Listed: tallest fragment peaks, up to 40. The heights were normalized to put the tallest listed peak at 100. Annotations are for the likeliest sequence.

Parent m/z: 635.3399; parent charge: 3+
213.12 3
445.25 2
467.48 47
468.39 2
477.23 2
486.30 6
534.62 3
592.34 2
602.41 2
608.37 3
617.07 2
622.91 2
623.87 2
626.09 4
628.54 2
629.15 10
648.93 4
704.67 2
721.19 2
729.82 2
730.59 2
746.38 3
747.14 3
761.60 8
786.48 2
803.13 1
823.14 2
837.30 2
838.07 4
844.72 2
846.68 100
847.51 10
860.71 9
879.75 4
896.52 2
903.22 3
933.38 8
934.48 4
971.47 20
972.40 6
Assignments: y8 933.38; y8++ 467.48; y13++ 761.60; y15++ 846.68; y16++ 903.22; y16+++ 602.41; b2 213.12; b9 971.47; b9++ 486.30; b10++ 534.62; b12++ 648.93; b13++ 730.59; b16++ 879.75; y8 M+1 934.48; b9 M+1 972.40
Top candidate: VIGLDKESEPDIYNAIK
Confidence: 99%
Elemental formula: C85H138N20O29; Mass error: +2.1 ppm; Cleavages seen: 8 of 16; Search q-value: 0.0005; Measured neutral mass: 1902.998 Da

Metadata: Recorded for this sample: medium: YCFA medium. Digestion of the proteins employed trypsin. Tandem mass spectra were obtained by CID. MS2 resolution: low (0.5 m/z tolerance).